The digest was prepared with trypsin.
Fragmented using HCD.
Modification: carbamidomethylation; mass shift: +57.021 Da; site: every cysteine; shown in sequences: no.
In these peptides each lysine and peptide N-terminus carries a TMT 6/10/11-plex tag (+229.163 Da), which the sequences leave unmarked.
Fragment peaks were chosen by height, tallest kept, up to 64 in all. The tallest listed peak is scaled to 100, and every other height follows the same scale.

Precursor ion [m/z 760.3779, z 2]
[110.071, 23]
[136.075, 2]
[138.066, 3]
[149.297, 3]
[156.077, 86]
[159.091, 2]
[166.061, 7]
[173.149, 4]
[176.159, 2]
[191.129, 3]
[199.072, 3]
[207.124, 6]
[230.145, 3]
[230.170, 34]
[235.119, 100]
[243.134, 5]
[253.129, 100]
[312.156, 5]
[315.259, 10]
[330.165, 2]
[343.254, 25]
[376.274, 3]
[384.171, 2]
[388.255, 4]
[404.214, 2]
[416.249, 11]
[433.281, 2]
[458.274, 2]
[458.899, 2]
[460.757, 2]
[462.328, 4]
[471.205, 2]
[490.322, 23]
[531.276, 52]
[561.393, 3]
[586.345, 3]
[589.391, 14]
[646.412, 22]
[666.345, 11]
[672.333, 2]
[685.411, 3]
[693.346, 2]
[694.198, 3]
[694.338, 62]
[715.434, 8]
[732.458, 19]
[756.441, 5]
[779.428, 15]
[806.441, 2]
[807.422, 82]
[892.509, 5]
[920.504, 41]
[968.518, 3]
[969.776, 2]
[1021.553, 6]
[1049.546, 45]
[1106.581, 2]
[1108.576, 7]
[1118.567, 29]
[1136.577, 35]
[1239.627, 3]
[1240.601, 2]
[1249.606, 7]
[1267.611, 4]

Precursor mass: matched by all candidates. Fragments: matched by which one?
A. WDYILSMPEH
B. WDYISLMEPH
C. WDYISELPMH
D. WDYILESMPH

D, sequence WDYILESMPH. b and y ions with a match: 6 for A, 7 for B, 7 for C and 12 for D.

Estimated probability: 99%
Interpreted peaks: y1 (156.077), y2 (253.129), y3 (384.171), y4 (471.205), b1 (416.249), b2 (531.276), b3 (694.338), b4 (807.422), b5 (920.504), b6 (1049.546), b7 (1136.577), b8 (1267.611), y1-H2O (138.066), y2-H2O (235.119), b7-H2O (1118.567), b8-H2O (1249.606), a1 (388.255), a3 (666.345), a4 (779.428), a5 (892.509), a6 (1021.553), a8 (1239.627), internal LE (243.134), internal LES-H2O (312.156), internal LES (330.165), H immonium (110.071), Y immonium (136.075), W immonium (159.091), cleaved tag (230.170)